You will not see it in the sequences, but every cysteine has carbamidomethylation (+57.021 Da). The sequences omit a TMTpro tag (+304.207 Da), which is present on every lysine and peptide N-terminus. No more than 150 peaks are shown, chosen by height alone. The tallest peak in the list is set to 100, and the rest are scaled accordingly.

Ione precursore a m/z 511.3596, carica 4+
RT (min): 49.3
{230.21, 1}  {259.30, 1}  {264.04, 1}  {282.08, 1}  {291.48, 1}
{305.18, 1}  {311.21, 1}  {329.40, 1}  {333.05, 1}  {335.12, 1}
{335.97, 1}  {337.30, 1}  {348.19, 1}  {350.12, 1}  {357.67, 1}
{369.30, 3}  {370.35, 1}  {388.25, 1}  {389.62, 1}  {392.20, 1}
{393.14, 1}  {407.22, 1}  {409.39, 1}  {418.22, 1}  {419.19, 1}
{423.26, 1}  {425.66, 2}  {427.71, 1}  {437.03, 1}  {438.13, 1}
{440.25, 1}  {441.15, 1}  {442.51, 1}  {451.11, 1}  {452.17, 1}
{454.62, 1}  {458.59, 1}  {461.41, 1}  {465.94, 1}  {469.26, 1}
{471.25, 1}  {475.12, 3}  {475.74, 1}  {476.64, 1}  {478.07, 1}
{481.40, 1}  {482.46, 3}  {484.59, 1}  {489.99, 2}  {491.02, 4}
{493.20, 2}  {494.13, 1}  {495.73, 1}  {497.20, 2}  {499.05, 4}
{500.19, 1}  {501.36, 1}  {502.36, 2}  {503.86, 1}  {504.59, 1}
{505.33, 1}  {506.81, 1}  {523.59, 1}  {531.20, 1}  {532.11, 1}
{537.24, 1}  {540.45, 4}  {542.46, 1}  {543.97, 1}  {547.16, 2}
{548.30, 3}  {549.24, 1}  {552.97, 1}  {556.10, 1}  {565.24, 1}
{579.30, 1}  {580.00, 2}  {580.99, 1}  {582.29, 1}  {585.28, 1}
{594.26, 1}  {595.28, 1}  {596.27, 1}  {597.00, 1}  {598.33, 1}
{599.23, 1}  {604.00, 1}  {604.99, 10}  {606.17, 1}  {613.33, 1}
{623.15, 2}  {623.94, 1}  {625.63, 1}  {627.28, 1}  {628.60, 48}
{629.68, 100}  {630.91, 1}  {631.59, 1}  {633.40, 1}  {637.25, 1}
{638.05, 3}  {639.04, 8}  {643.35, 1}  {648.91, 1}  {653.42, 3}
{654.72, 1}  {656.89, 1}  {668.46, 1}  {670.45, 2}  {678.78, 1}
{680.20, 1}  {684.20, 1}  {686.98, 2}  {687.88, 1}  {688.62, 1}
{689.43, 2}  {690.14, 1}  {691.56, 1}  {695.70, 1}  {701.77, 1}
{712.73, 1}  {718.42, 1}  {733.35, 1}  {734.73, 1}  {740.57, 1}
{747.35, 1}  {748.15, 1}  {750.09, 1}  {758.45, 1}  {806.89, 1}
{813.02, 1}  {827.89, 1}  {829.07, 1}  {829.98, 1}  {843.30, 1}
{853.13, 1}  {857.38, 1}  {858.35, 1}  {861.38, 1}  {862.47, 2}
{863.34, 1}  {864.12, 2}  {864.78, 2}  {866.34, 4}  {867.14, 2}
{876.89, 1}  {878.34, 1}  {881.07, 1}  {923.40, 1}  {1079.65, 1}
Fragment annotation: 548.30 y2 +PK, 491.02 y3^2 +K, 653.42 y6^2 +IVL, 369.30 b1^2 +K, 549.24 y2 M+1
Putative IDs:
#1 KIVLKPK [0.90]
Modifications: only the fixed ones
Calculated mass: 2041.4133 Da
Matched intensity: 4%
Backbone bonds with an ion: 3 of 6
Source protein: Titin (TTN, Q8WZ42)
Protein positions: 10488-10494
Observed mass: 2041.409 Da

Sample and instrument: Organism of origin: Homo sapiens. The study asks how extracellular matrix remodelling in heart failure changes the RNA-binding protein hnRNPC, its localisation to the sarcomeric Z-disk, and alternative splicing. The proteomics part uses hnRNPC immunoprecipitation and TMT-labelled quantitative proteomics. The digest was prepared with trypsin. Acquisition: CID on Orbitrap Fusion Lumos. Fragments were measured at unit resolution, so match them within 0.5 m/z.